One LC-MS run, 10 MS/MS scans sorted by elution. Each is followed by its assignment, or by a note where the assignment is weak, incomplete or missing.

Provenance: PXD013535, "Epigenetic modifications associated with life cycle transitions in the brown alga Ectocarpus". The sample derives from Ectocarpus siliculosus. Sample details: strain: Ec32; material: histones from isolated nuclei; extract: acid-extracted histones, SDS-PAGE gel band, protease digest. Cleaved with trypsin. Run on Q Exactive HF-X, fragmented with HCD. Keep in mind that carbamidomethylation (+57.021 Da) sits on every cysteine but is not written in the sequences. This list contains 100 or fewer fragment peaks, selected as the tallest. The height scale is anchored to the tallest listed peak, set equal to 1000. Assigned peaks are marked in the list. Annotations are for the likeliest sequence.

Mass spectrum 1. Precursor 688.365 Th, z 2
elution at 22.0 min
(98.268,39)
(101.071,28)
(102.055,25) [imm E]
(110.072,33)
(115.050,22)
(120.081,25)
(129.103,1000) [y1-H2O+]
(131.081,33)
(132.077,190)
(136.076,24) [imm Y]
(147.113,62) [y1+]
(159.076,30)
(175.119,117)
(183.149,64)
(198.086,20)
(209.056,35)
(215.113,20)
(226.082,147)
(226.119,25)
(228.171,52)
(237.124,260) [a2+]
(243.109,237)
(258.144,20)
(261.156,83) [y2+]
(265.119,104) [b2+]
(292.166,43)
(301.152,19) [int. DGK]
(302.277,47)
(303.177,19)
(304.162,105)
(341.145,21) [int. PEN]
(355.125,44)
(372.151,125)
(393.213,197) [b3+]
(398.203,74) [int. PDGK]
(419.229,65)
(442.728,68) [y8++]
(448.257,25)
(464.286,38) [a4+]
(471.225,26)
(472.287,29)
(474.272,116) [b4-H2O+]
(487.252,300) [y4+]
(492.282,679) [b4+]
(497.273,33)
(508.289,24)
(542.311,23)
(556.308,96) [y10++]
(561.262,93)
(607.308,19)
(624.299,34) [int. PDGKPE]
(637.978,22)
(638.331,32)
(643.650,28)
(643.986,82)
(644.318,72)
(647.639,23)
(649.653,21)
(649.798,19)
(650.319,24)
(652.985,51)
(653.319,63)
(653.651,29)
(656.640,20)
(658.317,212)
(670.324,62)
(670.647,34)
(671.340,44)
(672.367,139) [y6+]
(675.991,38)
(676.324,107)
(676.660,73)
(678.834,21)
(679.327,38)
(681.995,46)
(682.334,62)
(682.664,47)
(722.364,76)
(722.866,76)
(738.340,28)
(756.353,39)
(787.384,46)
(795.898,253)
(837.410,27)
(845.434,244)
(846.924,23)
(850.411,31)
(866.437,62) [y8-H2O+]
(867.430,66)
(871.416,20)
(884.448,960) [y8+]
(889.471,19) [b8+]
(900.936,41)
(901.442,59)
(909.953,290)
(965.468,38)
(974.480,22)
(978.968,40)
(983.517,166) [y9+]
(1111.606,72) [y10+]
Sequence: TYKVPDGKPENK [very strong, 99%]

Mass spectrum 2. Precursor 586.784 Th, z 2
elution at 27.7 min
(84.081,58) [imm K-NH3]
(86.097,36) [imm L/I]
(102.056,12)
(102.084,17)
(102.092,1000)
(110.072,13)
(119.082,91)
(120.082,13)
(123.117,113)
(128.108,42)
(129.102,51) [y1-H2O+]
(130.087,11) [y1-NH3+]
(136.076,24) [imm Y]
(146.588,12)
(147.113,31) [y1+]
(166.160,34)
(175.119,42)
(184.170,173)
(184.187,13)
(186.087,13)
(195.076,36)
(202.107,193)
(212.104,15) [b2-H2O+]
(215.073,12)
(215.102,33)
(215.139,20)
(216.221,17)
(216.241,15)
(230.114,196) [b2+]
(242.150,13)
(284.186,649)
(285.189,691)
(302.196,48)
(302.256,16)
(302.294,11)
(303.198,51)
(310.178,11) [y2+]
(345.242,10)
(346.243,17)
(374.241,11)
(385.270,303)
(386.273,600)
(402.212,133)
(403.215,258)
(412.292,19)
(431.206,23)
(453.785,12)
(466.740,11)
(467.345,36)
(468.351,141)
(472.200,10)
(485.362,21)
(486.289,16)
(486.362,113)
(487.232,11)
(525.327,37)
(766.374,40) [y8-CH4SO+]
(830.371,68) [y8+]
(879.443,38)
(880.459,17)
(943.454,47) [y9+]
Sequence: TQIGSSAM(+15.99)AYK [weak, 45%]

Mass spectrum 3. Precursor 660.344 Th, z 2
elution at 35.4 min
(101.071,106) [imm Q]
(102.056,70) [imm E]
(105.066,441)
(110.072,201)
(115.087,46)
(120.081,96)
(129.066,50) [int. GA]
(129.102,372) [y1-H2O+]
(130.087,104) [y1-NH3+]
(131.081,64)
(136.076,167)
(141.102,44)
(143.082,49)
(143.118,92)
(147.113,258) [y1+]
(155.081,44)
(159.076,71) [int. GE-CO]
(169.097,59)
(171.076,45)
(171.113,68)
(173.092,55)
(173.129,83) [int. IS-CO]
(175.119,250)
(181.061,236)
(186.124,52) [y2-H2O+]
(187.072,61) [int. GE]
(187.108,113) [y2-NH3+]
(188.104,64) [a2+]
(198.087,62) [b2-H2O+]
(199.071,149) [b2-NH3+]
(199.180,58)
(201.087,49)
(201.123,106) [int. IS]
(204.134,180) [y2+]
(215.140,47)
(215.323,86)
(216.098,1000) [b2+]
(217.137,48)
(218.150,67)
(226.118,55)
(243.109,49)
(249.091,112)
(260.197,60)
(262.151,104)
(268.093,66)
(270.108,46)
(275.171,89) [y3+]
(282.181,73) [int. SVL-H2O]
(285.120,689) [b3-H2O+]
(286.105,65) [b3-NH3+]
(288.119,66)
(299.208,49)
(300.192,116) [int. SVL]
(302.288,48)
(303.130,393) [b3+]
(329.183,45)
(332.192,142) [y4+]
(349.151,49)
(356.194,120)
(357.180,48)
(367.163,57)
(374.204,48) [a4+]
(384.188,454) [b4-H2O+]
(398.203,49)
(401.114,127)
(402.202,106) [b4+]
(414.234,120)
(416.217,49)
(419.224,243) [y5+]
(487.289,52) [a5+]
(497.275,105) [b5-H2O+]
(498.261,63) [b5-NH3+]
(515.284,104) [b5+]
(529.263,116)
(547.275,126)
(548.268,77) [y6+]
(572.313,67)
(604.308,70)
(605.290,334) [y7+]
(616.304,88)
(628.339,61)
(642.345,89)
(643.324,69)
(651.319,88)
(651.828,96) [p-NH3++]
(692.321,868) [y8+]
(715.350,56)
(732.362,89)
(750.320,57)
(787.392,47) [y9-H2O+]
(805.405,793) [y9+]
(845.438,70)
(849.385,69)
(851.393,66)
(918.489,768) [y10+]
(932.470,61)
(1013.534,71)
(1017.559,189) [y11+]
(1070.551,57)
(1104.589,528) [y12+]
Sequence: SQSVLISGESGAGK [very strong, 99%]

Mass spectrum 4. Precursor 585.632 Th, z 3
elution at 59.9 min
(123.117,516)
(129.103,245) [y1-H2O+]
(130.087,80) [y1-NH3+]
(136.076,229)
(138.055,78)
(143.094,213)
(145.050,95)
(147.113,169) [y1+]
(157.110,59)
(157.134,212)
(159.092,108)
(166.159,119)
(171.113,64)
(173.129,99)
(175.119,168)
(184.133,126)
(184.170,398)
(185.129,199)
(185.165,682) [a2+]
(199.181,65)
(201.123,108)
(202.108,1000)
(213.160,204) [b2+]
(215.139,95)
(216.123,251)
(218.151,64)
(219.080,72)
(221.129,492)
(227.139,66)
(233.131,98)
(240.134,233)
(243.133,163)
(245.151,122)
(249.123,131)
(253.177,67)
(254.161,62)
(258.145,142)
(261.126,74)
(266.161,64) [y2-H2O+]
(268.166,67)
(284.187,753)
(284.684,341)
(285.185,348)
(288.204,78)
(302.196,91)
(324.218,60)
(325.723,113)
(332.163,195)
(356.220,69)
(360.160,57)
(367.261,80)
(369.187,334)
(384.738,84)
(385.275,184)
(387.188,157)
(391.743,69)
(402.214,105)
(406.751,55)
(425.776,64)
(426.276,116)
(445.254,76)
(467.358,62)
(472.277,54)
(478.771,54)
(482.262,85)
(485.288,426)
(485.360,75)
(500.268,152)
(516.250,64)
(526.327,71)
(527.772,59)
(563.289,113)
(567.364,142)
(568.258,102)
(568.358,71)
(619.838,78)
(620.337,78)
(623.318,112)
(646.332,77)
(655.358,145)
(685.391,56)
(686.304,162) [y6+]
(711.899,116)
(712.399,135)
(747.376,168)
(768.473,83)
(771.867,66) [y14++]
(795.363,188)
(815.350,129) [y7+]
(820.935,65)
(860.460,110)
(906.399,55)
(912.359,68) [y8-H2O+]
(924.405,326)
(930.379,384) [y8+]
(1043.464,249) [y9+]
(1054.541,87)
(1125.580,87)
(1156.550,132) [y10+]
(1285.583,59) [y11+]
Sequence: VLGSLELIDEGETDHK [very strong, 98%]
Another precursor seems to contribute: IAM(+15.99)LAIAGHLTQQNTR/3 at m/z 585.32, with 175.119: y1+, 185.129: b2+, 332.163: b3+, 747.376: y6+, 860.460: y7+, 1054.541: y9+, 1125.580: y10+

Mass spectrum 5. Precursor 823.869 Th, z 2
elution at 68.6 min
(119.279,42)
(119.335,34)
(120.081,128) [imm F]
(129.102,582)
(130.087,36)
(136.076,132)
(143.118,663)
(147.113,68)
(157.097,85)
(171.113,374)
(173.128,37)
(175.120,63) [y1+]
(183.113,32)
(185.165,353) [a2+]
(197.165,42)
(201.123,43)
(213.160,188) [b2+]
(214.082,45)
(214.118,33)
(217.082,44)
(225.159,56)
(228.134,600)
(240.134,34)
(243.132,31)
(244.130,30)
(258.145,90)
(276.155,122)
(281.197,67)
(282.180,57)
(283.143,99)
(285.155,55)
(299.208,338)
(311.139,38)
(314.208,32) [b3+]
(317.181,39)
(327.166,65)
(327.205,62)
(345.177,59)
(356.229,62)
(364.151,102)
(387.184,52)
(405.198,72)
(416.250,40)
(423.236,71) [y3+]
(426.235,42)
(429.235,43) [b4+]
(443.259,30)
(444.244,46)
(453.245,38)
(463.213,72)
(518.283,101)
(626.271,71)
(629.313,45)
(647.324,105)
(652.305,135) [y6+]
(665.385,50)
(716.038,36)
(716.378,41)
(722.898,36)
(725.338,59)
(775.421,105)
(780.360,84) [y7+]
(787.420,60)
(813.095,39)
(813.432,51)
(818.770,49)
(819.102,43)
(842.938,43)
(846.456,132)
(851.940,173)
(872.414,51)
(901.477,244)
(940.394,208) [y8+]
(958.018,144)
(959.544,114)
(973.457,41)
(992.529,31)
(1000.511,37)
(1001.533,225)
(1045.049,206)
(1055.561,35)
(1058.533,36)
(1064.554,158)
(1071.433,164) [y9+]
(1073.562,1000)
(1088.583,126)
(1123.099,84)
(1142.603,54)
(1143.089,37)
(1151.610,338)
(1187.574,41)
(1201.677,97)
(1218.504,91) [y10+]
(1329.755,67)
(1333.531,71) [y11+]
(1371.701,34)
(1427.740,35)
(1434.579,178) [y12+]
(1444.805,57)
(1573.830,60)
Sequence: VITDFMCQGGDFTR [very strong, 99%]
Another precursor seems to contribute: GLGVGSSLVEEDKLELAKELEEK/3 at m/z 824.77, with 147.113: y1+, 171.113: b2+, 228.134: b3+, 276.155: y2+, 327.205: b4+, 405.198: y3+, 518.283: y4+, 647.324: y5+, 775.421: y6+, 846.456: y7+, 959.544: y8+, 1088.583: y9+, 1329.755: y11+, 1573.830: y13+

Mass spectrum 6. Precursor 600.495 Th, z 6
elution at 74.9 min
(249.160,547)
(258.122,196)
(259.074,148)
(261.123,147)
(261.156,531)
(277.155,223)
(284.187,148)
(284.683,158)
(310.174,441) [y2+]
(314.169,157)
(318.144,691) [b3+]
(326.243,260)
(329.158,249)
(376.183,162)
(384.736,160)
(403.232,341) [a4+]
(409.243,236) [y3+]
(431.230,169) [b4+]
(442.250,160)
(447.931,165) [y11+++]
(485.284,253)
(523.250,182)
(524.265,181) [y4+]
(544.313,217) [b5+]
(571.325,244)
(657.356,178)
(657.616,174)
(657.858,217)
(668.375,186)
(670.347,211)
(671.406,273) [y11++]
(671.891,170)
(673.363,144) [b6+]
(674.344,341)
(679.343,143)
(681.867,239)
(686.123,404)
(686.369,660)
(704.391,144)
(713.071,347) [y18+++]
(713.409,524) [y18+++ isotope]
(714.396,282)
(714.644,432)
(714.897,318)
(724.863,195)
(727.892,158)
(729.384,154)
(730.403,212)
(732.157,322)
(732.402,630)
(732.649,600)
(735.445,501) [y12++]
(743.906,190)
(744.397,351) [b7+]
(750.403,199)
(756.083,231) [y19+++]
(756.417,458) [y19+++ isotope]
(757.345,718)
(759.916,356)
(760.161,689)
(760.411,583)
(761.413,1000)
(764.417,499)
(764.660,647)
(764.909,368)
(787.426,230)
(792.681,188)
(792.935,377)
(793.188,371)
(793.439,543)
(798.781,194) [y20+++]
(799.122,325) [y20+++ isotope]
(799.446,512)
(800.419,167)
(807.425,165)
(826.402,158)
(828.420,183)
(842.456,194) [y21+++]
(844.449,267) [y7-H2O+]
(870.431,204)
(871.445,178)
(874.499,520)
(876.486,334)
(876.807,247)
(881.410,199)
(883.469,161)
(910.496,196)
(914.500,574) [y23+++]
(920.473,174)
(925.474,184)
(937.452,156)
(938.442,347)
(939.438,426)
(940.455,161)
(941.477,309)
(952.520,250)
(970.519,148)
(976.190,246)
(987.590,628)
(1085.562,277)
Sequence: GPYLLEALDTMKEPTRPTDKPLRLPLQDVYK [very strong, 99%]

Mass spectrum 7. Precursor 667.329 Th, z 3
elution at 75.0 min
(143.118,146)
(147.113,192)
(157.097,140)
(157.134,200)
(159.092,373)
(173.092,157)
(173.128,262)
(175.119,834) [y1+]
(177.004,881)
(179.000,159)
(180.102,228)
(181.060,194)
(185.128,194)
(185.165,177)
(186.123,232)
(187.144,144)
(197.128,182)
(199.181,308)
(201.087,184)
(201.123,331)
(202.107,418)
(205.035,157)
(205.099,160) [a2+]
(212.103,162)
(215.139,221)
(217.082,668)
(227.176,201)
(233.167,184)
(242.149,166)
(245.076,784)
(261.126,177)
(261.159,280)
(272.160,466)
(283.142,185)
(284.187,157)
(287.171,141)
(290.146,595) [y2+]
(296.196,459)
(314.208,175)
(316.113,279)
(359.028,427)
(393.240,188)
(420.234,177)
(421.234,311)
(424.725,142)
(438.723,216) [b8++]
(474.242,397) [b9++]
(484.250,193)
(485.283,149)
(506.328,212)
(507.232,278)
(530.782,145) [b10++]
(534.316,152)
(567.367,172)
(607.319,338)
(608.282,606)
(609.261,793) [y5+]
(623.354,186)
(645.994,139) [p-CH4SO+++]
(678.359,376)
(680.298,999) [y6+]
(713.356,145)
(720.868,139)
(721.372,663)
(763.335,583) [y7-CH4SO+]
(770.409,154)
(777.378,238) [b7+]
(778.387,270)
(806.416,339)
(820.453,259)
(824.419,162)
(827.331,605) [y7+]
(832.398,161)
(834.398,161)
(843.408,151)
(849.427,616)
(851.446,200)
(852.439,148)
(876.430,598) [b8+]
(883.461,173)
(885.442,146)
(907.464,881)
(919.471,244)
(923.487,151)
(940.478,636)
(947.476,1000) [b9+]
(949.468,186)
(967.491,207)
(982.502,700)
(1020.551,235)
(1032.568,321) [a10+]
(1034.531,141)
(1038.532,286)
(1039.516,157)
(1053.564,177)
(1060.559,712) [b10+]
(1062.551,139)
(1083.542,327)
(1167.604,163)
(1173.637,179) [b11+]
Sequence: TMSRPFGVALLM(+15.99)AGFDDR [very strong, 99%]
Another precursor seems to contribute: DEAEDATGKTPDFTSLFR/3 at m/z 667.31, with 245.076: b2+, 316.113: b3+, 623.354: y5+, 885.442: y7+, 982.502: y8+, 1083.542: y9+

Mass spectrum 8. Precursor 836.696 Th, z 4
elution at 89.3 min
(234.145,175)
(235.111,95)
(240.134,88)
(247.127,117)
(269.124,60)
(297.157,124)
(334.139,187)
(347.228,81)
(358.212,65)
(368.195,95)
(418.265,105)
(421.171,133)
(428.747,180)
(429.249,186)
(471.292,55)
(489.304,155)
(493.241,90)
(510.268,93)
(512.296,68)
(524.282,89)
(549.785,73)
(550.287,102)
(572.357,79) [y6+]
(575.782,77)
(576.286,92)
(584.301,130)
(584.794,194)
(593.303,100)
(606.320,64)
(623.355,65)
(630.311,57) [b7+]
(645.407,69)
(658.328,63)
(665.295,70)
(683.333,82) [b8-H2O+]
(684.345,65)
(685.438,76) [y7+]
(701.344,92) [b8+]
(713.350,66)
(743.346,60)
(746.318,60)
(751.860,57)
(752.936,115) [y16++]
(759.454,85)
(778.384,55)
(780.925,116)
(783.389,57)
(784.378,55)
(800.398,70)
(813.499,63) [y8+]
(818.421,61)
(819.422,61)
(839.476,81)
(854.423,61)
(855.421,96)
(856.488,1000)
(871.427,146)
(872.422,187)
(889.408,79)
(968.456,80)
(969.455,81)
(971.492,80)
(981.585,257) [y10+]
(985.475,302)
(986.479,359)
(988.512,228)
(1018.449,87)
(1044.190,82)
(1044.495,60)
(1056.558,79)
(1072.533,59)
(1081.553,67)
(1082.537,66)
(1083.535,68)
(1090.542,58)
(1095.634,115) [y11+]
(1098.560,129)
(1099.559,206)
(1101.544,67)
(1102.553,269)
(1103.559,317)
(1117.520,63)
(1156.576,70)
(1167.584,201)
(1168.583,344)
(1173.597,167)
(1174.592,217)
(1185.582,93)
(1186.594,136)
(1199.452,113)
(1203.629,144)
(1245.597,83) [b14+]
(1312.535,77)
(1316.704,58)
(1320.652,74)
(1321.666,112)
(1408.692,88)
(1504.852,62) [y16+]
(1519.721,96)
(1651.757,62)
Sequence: SVTDGGLAPSSTTAPAAAAAAAPAAGLNPAQIALAAAR [weak, 60%]

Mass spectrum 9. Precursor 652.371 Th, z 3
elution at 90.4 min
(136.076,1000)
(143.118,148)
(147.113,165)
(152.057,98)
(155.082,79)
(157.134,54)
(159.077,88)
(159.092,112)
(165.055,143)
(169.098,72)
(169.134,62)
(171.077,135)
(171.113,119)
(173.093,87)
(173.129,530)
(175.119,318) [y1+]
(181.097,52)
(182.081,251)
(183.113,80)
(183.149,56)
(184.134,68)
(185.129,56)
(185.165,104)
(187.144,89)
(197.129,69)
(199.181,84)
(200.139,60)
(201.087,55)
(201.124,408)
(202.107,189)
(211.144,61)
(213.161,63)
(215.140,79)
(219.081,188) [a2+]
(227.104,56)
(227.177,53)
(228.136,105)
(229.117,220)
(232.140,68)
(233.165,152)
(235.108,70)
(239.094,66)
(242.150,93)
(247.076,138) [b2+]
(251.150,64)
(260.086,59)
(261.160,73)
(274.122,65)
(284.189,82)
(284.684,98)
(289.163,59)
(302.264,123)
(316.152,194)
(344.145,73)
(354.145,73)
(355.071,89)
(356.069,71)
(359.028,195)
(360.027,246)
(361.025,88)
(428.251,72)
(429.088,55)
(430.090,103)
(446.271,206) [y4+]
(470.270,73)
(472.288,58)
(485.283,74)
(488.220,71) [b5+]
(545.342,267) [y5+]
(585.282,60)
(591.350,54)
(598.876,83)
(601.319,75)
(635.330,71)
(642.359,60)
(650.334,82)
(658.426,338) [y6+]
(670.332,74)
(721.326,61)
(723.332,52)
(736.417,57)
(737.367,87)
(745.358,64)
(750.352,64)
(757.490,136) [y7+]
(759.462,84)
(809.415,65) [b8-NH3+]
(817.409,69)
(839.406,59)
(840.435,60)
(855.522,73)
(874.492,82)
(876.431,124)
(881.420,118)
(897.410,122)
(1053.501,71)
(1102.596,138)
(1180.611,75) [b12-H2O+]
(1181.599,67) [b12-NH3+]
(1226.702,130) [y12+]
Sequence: DMAGLLKPEAATVLVSALR [strong, 90%]

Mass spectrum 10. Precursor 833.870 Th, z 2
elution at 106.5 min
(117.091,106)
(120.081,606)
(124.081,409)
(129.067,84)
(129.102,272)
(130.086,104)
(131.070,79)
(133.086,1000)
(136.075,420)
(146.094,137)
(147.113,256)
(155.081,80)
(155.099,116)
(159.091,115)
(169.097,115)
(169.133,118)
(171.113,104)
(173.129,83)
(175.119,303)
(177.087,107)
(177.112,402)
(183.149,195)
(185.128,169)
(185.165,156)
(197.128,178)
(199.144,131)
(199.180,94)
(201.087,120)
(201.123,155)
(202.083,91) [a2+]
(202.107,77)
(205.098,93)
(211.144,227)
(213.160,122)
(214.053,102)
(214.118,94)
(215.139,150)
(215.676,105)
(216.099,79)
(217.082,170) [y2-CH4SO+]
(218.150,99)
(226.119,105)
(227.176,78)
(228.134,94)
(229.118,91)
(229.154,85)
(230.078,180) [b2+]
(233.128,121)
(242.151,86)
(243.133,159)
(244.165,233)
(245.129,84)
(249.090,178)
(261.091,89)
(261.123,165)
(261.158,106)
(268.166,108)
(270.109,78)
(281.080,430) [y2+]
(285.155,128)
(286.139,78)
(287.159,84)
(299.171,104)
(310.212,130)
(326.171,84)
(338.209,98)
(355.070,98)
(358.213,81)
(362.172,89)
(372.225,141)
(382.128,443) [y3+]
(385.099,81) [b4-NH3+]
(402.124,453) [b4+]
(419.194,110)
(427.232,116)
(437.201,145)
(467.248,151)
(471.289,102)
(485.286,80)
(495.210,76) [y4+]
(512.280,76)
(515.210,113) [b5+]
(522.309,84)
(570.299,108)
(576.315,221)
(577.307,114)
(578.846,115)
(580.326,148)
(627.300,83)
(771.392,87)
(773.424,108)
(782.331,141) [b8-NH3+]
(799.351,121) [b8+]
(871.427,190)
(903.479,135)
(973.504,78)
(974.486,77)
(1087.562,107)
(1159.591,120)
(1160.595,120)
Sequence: NDGDIVNAIMELTM(+15.99)D [strong, 90%]